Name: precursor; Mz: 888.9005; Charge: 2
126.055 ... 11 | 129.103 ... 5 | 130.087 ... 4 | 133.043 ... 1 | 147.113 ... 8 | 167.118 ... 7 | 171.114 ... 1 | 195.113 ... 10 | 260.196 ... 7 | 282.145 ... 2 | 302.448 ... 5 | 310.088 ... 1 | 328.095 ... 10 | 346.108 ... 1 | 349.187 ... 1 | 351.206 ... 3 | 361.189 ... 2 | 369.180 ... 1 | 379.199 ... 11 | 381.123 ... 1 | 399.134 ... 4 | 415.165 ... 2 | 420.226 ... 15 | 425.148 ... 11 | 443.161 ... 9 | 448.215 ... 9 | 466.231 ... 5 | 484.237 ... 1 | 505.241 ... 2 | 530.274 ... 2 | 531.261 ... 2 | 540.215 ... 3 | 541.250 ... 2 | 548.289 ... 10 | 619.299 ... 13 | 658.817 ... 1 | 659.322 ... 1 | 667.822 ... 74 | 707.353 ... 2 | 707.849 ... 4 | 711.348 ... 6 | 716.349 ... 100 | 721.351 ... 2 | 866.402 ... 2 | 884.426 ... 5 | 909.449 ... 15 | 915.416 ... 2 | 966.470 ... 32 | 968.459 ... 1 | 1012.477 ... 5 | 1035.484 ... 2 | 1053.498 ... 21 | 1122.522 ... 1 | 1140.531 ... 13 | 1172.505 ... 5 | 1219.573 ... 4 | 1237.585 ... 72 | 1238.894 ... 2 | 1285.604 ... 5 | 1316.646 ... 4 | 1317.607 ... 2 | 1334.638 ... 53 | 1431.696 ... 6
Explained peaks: y1 at 147.113, y2 at 260.196, y3 at 420.226, y4 at 548.289, y5 at 711.348, y7 at 909.449, y8 at 966.470, y9 at 1053.498, y10 at 1140.531, y11 at 1237.585, y11++ at 619.299, y12 at 1334.638, y12++ at 667.822, y13 at 1431.696, y13++ at 716.349, b3 at 346.108, b4 at 443.161, b5 at 540.215, y1-H2O at 129.103, y1-NH3 at 130.087, y4-H2O at 530.274, y4-NH3 at 531.261, y9-H2O at 1035.484, y10-H2O at 1122.522, y11-H2O at 1219.573, y12-NH3 at 1317.607, y12-H2O++ at 658.817, b3-H2O at 328.095, b4-H2O at 425.148, a4 at 415.165, int(PP-CO) at 167.118, int(PP) at 195.113, int(PPS) at 282.145, int(PPPS) at 379.199, int(PPPSS) at 466.231, C(cam) immonium at 133.043, y12-H2O++ 13C at 659.322
Leading candidate: C[Pyro-carbamidomethyl]TTPPPSSGPTYQC[Carbamidomethyl]LK
Estimated confidence: more likely than not, 70%
Next best: something else, less likely, 30%

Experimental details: organism=Homo sapiens. Sample conditions: material: depleted plasma; treatment: adalimumab; clinical group: axial spondyloarthritis, non-responder. Digestion enzyme: trypsin. Spectra from Q Exactive HF.